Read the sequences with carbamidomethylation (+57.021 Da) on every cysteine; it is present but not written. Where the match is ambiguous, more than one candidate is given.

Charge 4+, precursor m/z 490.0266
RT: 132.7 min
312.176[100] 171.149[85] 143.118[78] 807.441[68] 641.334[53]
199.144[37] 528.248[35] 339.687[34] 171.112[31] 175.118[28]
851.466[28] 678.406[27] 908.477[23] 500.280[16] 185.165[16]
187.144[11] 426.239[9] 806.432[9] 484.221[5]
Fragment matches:
mz,ion
175.118,y1+
312.176,y2+
528.248,y4+
641.334,y5+
851.466,y7+
426.239,y7++
199.144,b2+
171.149,a2+
Plausible peptides:
- VVVLELHSTQPLITDHR, 0.90
Precursor mass error: -1.0 ppm | Backbone bonds with an ion: 6 of 16 | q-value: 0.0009 | Measured neutral mass: 1956.077 Da | Stretches of unproven order: V3-Q10, P11-L12, T14-D15

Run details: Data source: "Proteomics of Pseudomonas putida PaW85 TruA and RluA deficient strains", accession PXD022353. Species: Pseudomonas putida KT2440. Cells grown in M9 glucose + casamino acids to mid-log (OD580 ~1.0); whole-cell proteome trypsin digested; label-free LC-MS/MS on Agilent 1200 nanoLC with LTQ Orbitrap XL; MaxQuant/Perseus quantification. The sample: strain: PaW85 (KT2440 isogenic); material: whole cells; genotype: truA deletion; medium: M9 glucose + casamino acids; time: mid-log phase. The protein sample was treated with trypsin for digestion. Data acquired on LTQ Orbitrap XL.